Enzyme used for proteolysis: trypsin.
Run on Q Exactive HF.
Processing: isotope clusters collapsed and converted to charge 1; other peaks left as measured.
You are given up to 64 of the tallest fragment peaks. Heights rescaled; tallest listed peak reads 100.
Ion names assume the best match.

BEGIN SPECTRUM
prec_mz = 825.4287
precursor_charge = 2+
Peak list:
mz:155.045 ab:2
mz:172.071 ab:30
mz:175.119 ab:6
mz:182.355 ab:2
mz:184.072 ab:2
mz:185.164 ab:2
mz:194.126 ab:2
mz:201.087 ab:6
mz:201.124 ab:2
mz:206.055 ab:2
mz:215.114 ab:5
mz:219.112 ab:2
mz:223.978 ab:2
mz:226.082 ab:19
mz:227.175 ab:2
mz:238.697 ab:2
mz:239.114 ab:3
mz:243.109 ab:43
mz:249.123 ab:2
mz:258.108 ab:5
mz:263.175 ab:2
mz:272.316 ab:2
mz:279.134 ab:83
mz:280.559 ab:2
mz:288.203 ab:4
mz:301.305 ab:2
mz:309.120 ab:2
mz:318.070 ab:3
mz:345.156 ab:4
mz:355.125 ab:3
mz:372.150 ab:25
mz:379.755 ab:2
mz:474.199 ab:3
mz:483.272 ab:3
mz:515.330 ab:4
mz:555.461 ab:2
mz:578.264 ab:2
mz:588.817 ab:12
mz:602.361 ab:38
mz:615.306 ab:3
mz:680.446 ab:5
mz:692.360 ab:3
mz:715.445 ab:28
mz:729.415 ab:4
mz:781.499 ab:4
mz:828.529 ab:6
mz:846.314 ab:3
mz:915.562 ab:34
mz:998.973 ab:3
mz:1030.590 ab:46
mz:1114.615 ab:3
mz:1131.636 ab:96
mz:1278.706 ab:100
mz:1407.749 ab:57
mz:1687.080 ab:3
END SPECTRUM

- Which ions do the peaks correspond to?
    175.119 y1
  288.203 y2
  515.330 y4
  602.361 y5
  715.445 y6
  828.529 y7
  915.562 y8
  1030.590 y9
  1131.636 y10
  1278.706 y11
  1407.749 y12
  172.071 b2
  243.109 b3
  372.150 b4
  1114.615 y10-NH3
  155.045 b2-NH3
  226.082 b3-NH3
  355.125 b4-NH3
  215.114 a3
  201.087 int AE
  201.124 int SL
  227.175 int LI
  249.123 int FT
  258.108 int GAE

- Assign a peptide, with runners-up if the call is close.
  {"NGAEFTDSLISNLLR": "high"}

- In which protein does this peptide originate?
  ATP-dependent RNA helicase DHX8 (Dhx8, A2A4P0), residues 73 to 87.

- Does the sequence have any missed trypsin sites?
  Zero.

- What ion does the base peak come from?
  m/z 1278.706 is y11: the last 11 residues (FTDSLISNLLR), charge 1+.